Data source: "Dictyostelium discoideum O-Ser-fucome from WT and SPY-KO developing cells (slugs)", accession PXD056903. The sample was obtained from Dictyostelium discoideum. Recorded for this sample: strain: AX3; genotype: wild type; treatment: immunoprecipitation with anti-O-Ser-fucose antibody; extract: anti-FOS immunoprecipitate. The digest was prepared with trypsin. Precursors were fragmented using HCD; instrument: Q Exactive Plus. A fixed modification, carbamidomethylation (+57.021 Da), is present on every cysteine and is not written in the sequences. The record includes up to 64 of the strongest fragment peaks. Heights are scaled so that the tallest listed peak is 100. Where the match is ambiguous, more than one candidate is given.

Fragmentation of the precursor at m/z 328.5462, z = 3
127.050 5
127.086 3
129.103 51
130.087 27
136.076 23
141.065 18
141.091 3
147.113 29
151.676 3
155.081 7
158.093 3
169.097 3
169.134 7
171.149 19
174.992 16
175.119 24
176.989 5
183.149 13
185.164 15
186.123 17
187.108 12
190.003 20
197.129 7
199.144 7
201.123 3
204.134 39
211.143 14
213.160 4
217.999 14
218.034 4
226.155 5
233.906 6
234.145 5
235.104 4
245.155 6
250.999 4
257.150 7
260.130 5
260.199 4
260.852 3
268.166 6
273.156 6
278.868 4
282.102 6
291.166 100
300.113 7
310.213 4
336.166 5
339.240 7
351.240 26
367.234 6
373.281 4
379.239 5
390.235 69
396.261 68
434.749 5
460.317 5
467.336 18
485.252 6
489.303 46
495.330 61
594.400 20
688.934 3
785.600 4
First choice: KGPLVVVSGK (99%)
Calculated monoisotopic mass: 982.6175 Da | Precursor error: -0.8 ppm | Share of listed intensity explained: 71% | Order not fixed by the main ion series: K1-G2, P3-L4
Peak assignments: 127.086 GP-CO internal | 129.103 y1-H2O+ | 130.087 y1-NH3+ | 147.113 y1+ | 155.081 GP internal | 169.097 b2-NH3+ | 171.149 VV-CO internal | 183.149 PL-CO internal | 185.164 LV-CO internal | 186.123 b2+ | 187.108 y2-NH3+ | 199.144 VV internal | 204.134 y2+ | 211.143 PL internal | 213.160 LV internal | 245.155 y5++ | 268.166 GPL internal | 273.156 y3-H2O+ | 291.166 y3+ | 310.213 PLV internal | 367.234 GPLV internal | 379.239 b4-NH3+ | 390.235 y4+ | 396.261 b4+ | 467.336 a5+ | 489.303 y5+ | 495.330 b5+ | 594.400 b6+